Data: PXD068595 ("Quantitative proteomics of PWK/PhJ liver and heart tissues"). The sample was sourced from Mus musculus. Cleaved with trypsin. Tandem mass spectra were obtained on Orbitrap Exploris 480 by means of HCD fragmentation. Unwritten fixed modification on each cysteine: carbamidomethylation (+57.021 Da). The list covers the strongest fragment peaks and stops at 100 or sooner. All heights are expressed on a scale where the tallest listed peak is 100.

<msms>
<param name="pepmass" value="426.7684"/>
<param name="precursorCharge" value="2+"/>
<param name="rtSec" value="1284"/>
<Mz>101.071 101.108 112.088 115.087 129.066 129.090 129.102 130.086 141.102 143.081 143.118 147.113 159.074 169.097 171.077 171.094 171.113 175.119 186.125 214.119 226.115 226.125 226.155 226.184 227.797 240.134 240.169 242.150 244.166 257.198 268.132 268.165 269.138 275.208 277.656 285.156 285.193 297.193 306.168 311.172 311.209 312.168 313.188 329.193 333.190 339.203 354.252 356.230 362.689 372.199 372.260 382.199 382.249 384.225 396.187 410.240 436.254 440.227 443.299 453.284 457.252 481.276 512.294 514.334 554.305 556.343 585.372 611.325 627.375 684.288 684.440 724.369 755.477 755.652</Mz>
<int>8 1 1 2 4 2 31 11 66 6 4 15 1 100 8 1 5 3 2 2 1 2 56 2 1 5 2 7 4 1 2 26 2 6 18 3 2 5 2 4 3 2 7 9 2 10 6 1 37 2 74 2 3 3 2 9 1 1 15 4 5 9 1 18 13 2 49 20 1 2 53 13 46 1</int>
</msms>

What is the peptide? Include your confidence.
PAVAAAPKK
P(correct): 99%

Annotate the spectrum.
Imm-K 101.108; int. AA-CO 115.087; y1-H2O 129.102; y1-NH3 130.086; a2 141.102; int. AA 143.081; int. AV-CO 143.118; y1 147.113; b2 169.097; int. AV 171.113; int. AAA 214.119; int. PK 226.155; int. AAP 240.134; a3 240.169; int. AVA 242.150; y2-H2O 257.198; b3 268.165; y2 275.208; int. APK 297.193; int. AAAP 311.172; a4 311.209; int. AVAA 313.188; b4 339.203; y3-H2O 354.252; y3 372.260; b5 410.240; y4 443.299; a6 453.284; b6 481.276; y5 514.334; y6 585.372; y7 684.440; y8 755.477